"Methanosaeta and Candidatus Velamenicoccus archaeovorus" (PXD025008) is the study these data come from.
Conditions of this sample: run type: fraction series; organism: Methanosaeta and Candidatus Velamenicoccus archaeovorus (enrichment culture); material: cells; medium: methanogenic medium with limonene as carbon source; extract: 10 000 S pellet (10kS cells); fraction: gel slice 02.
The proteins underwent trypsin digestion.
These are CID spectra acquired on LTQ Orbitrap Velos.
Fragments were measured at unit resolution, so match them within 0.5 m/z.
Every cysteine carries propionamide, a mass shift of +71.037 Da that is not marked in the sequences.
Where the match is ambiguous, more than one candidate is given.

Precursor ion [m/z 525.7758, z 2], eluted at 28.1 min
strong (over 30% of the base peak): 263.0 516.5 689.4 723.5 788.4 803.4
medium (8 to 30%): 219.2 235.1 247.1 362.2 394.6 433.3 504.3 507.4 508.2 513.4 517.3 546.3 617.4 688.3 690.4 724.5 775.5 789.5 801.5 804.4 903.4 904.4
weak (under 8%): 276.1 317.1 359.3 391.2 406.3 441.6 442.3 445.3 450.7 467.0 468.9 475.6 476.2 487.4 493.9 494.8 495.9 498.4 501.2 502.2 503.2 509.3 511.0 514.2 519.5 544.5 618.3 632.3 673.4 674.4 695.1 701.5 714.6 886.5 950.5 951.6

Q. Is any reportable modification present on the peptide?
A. No.

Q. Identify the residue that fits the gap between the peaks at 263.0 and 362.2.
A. A residue mass of 99.1, that of valine (V), matches the observed gap of 99.2.

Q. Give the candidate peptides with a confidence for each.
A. VYVGLQDEK (prob. 0.99)

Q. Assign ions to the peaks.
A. 235.1 [a2] | 263.0 [b2] | 276.1 [y2] | 362.2 [b3] | 391.2 [y3] | 394.6 [y7(2+)] | 476.2 [y8(2+)] | 501.2 [y4-H2O] | 502.2 [y4-NH3] | 516.5 [prec-H2O(2+)] | 689.4 [y6] | 690.4 [y6 isotope] | 775.5 [b7] | 788.4 [y7] | 789.5 [y7 isotope] | 886.5 [b8-H2O] | 951.6 [y8]

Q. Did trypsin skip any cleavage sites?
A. None.

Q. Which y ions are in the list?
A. y2, y3, y6, y7 and y8.

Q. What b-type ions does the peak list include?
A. b2, b3 and b7.